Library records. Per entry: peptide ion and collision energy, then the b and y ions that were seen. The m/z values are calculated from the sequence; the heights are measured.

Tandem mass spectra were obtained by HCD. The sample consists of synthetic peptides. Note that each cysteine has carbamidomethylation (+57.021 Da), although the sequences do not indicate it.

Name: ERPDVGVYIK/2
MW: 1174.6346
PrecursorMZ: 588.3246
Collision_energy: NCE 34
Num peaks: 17
147.113 48 y1
260.197 24 y2
286.151 10 b2
327.664 3 b6++
377.198 3 b7++
423.260 12 y3
445.753 3 y8++
458.730 3 b8++
498.231 20 b4
523.803 9 y9++
597.299 6 b5
654.321 31 b6
678.419 8 y6
753.389 79 b7
890.498 10 y8
916.452 100 b8
1029.536 20 b9

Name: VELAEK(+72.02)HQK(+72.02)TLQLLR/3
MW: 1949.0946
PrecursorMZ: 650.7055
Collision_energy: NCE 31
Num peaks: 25
175.119 20 y1
229.118 97 b2
288.203 11 y2
321.719 2 y5++
342.202 13 b3
401.287 8 y3
413.239 2 b4
472.300 2 y7++
529.346 15 y4
542.282 1 b5
604.320 1 b9++
604.859 10 y9++
642.430 5 y5
704.917 34 y10++
743.477 20 y6
769.438 19 y11++
804.957 49 y12++
861.499 100 y13++
926.020 18 y14++
943.594 18 y7
1071.652 28 y8
1208.711 14 y9
1408.827 2 y10
1537.870 1 y11
1608.907 1 y12

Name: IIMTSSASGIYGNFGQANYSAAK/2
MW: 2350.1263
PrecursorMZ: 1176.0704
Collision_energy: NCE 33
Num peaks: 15
147.113 30 y1
218.150 17 y2
227.175 93 b2
289.187 49 y3
376.219 47 y4
539.282 40 y5
653.325 69 y6
724.362 59 y7
909.442 48 y9
1056.511 39 y10
1170.554 40 y11
1227.575 64 y12
1390.639 100 y13
1560.744 31 y15
1647.776 54 y16